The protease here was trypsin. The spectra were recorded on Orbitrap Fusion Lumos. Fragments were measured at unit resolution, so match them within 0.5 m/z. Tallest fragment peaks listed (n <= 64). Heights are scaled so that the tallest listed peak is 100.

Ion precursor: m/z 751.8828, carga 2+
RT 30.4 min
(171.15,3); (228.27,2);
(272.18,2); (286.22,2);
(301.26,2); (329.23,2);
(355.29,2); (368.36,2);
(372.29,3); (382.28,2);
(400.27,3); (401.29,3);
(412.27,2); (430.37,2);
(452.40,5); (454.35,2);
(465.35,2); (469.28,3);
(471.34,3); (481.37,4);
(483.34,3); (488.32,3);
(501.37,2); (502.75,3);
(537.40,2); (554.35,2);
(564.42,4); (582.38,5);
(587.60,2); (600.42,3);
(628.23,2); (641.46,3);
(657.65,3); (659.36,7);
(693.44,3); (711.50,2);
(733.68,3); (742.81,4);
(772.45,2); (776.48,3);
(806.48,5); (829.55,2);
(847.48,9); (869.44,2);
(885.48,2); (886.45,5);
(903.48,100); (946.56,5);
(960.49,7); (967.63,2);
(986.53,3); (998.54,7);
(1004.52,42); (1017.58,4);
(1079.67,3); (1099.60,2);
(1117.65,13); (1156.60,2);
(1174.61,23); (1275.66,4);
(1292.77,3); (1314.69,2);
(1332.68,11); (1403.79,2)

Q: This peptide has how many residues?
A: 15 residues in total.

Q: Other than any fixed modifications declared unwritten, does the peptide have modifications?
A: No reportable modification.

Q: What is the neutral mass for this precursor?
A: Evaluating 2 × (m/z − 1.00728) gives 1501.751 Da.

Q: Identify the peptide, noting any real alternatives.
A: VAGTGLTPFGNSPER
Match confidence: very high, 99%
Alternatives: none

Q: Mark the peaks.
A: y(3)+ at 401.29; y(4)+ at 488.32; y(6)+ at 659.36; y(7)+ at 806.48; y(8)+ at 903.48; y(8)++ at 452.40; y(9)+ at 1004.52; y(9)++ at 502.75; y(10)+ at 1117.65; y(11)+ at 1174.61; y(12)+ at 1275.66; y(13)+ at 1332.68; y(14)+ at 1403.79; b(2)+ at 171.15; b(3)+ at 228.27; b(4)+ at 329.23; b(7)+ at 600.42; y(2)-H2O+ at 286.22; y(8)-H2O+ at 885.48; y(8)-NH3+ at 886.45; y(9)-H2O+ at 986.53; y(10)-H2O+ at 1099.60; y(11)-H2O+ at 1156.60; y(13)-H2O+ at 1314.69; b(6)-H2O+ at 481.37; b(7)-H2O+ at 582.38; b(11)-NH3+ at 998.54

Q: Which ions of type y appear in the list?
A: y3, y4, y6, y7, y8, y9, y10, y11, y12, y13 and y14.

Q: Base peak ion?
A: m/z 903.48 is labelled y(8)+, which refers to the last 8 residues (PFGNSPER), charge 1+.

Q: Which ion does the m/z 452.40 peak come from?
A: m/z 452.40 = y(8)++; the last 8 residues (PFGNSPER), charge 2+.